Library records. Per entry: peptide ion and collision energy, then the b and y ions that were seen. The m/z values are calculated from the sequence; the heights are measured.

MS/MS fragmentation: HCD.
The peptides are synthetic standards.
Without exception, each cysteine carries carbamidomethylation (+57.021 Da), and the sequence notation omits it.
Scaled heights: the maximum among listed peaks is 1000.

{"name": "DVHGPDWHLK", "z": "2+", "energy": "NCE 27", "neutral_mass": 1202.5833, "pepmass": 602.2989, "data": [[147.1128, 260, "y1"], [260.1969, 130, "y2"], [352.1616, 410, "b3"], [397.2558, 40, "y3"], [409.1830, 140, "b4"], [472.7041, 150, "b8^2+"], [495.2512, 1000, "y8^2+"], [529.2462, 100, "b9^2+"], [544.7855, 160, "y9^2+"], [583.3351, 140, "y4"], [621.2627, 130, "b6"], [795.4148, 220, "y6"], [807.3420, 50, "b7"], [852.4363, 770, "y7"], [944.4009, 110, "b8"], [989.4952, 70, "y8"], [1057.4850, 160, "b9"]]}

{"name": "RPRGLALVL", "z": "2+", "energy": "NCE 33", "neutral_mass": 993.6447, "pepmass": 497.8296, "data": [[132.1019, 320, "y1"], [231.1703, 280, "y2"], [234.1455, 20, "b4^2+"], [254.1611, 90, "b2"], [290.6875, 50, "b5^2+"], [326.2061, 290, "b6^2+"], [382.7481, 1000, "b7^2+"], [410.2623, 70, "b3"], [432.2823, 940, "b8^2+"], [651.4049, 100, "b6"], [741.4981, 80, "y7"], [764.4890, 360, "b7"], [838.5509, 260, "y8"], [863.5574, 60, "b8"]]}

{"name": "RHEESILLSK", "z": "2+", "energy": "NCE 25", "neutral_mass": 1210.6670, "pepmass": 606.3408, "data": [[147.1128, 390, "y1"], [234.1448, 950, "y2"], [294.1673, 40, "b2"], [347.2289, 350, "y3"], [376.6879, 150, "b6^2+"], [423.2099, 60, "b3"], [433.2299, 440, "b7^2+"], [460.3130, 190, "y4"], [489.7720, 270, "b8^2+"], [528.2902, 30, "y9^2+"], [533.2880, 190, "b9^2+"], [552.2525, 70, "b4"], [639.2845, 70, "b5"], [660.4291, 70, "y6"], [752.3686, 440, "b6"], [789.4716, 60, "y7"], [865.4526, 840, "b7"], [918.5142, 40, "y8"], [978.5367, 1000, "b8"], [1055.5731, 130, "y9"], [1065.5687, 380, "b9"]]}

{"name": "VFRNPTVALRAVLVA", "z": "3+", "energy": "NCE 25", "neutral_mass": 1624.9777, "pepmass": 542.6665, "data": [[189.1234, 70, "y2"], [358.1979, 30, "b6^2+"], [613.3618, 30, "b11^2+"], [662.8961, 230, "b12^2+"], [715.3886, 10, "b6"], [719.4380, 1000, "b13^2+"], [768.9723, 370, "b14^2+"], [812.5353, 30, "y8"], [911.6036, 20, "y9"]]}

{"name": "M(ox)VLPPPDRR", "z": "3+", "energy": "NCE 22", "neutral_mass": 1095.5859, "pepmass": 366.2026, "data": [[166.1137, 70, "y2^2+"], [175.1190, 30, "y1"], [247.1111, 120, "b2"], [272.1535, 10, "y4^2+"], [320.6799, 130, "y5^2+"], [331.2201, 50, "y2"], [360.1952, 150, "b3"], [369.2063, 1000, "y6^2+"], [425.7483, 610, "y7^2+"], [475.2825, 100, "y8^2+"], [543.2997, 30, "y4"], [640.3525, 40, "y5"]]}

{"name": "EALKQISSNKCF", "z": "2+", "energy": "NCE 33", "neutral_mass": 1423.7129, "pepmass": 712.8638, "data": [[166.0863, 70, "y1"], [201.0870, 220, "b2"], [314.1711, 530, "b3"], [326.1169, 1000, "y2"], [442.2660, 160, "b4"], [454.2119, 270, "y3"], [550.3090, 50, "b10^2+"], [556.2819, 150, "y9^2+"], [568.2548, 90, "y4"], [570.3246, 520, "b5"], [612.8239, 90, "y10^2+"], [630.3243, 200, "b11^2+"], [648.3425, 670, "y11^2+"], [655.2868, 180, "y5"], [683.4086, 370, "b6"], [742.3188, 420, "y6"], [770.4407, 110, "b7"], [855.4029, 230, "y7"], [971.5156, 170, "b9"], [983.4615, 240, "y8"], [1099.6106, 160, "b10"], [1111.5564, 230, "y9"]]}

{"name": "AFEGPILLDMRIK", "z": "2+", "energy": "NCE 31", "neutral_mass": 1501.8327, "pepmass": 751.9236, "data": [[147.1128, 150, "y1"], [219.1128, 830, "b2"], [260.1969, 90, "y2"], [348.1554, 110, "b3"], [405.1768, 120, "b4"], [416.2980, 80, "y3"], [444.7704, 50, "y7^2+"], [502.2296, 20, "b5"], [547.3384, 710, "y4"], [549.8388, 530, "y9^2+"], [578.3495, 1000, "y10^2+"], [615.3137, 140, "b6"], [642.8708, 620, "y11^2+"], [662.3654, 620, "y5"], [716.4050, 230, "y12^2+"], [728.3978, 100, "b7"], [775.4495, 920, "y6"], [888.5335, 910, "y7"], [956.5088, 30, "b9"], [1001.6176, 180, "y8"], [1098.6704, 700, "y9"], [1155.6918, 730, "y10"], [1243.6504, 30, "b11"], [1284.7344, 400, "y11"]]}

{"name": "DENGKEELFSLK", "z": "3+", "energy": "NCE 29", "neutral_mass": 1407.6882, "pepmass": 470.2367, "data": [[147.1128, 370, "y1"], [245.0768, 420, "b2"], [247.6523, 100, "y4^2+"], [260.1969, 150, "y2"], [304.1943, 40, "y5^2+"], [347.2289, 340, "y3"], [359.1198, 20, "b3"], [401.6643, 30, "b7^2+"], [416.1412, 20, "b4"], [494.2973, 610, "y4"], [497.2844, 100, "y8^2+"], [525.7951, 410, "y9^2+"], [582.8166, 1000, "y10^2+"], [607.3813, 190, "y5"], [647.3379, 60, "y11^2+"], [673.2787, 30, "b6"], [736.4240, 120, "y6"], [802.3214, 130, "b7"], [865.4666, 230, "y7"], [915.4054, 20, "b8"], [993.5615, 10, "y8"], [1050.5830, 20, "y9"]]}